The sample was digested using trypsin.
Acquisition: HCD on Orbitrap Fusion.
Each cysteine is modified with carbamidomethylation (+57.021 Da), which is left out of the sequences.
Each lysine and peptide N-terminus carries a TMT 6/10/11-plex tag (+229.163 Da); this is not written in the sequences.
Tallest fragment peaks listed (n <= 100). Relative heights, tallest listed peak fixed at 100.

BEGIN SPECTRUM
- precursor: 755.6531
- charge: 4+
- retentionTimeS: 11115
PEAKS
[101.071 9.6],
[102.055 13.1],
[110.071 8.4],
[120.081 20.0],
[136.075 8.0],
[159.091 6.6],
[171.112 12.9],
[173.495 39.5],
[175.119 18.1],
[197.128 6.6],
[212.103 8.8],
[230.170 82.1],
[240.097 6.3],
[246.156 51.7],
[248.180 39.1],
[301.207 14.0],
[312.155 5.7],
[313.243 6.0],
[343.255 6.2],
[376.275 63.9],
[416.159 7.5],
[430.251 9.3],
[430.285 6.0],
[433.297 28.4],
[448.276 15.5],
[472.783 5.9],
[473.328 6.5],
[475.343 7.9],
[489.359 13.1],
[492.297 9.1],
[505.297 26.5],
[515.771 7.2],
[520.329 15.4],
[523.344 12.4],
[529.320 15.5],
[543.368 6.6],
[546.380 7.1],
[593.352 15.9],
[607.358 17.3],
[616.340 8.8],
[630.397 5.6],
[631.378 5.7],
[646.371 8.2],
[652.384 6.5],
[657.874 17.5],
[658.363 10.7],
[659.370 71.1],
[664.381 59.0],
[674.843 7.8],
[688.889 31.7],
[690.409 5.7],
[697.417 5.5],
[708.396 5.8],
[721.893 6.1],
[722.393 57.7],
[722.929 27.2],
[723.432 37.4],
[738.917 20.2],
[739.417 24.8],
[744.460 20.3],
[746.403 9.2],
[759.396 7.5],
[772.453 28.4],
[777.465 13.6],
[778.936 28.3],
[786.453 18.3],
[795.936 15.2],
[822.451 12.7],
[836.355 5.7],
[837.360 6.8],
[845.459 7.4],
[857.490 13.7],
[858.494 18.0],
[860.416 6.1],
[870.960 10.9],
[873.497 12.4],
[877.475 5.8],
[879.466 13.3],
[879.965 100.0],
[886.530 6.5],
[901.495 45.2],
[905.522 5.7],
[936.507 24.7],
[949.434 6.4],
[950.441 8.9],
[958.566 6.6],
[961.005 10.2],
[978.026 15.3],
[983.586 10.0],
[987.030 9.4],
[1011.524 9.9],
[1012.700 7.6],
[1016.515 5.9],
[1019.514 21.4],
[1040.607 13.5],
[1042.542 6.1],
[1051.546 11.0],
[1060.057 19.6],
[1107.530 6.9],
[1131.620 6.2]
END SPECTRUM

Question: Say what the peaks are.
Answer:
- 175.119: y1+
- 246.156: y2+
- 1019.514: y9+
- 688.889: y10++
- 746.403: y11++
- 795.936: y12++
- 961.005: y15++
- 1011.524: y16++
- 1060.057: y17++
- 301.207: b1+
- 448.276: b2+
- 505.297: b3+
- 659.370: b5+
- 772.453: b6+
- 901.495: b7+
- 1051.546: y17-NH3++
- 631.378: a5+
- 744.460: a6+
- 873.497: a7+
- 212.103: internal GPG
- 416.159: internal PTGC
- 102.055: imm E
- 120.081: imm F
- 230.170: whole tag

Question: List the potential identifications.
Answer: AFGPGLEPTGCIVDKPAEFTIDAR 99%
Probable co-eluting peptide: LSLQDAVAQGVIDQDMATR, 3+, precursor 754.06. Ions: b2+ 430.285, b3+ 543.368, b5+ 786.453, y7+ 836.355, b6+ 857.490, y8+ 949.434